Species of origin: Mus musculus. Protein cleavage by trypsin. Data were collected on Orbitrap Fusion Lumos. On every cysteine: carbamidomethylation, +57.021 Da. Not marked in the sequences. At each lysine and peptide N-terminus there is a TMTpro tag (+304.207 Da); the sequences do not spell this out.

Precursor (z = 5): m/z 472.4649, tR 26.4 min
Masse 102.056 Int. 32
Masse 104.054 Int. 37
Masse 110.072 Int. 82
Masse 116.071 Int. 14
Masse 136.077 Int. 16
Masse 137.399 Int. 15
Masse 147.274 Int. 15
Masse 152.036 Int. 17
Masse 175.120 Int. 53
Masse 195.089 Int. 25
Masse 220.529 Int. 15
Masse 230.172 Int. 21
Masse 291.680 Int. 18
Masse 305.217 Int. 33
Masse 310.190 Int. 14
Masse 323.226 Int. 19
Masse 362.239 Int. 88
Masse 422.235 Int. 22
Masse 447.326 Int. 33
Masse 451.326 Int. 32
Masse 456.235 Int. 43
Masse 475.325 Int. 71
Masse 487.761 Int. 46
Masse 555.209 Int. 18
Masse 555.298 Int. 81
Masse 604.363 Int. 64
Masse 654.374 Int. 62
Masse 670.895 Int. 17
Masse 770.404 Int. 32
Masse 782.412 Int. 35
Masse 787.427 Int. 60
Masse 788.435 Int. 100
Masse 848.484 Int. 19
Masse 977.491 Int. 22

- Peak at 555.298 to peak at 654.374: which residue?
  The step is 99.076; valine (V) has residue mass 99.068 and matches it.

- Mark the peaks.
  175.12 -> y1 +R | 456.24 -> y4 +GHS | 555.30 -> y5 +V | 654.37 -> y6 +V | 977.49 -> y9 +EGH | 362.24 -> b1 +G | 475.33 -> b2 +I | 604.36 -> b3 +E | 447.33 -> a2 | 195.09 -> GH internal | 102.06 -> imm E | 104.05 -> imm M | 110.07 -> imm H | 305.22 -> intact tag

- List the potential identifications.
  GIEVMDKEGHVVGHSR
Est. probability: 99%
Could also be: none found

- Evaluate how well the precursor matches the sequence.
  Calculated m/z 472.4627 implies an error of +4.7 ppm.

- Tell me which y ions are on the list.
  y1, y4, y5, y6 and y9.

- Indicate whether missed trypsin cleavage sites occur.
  1, on the C-terminal side of K7.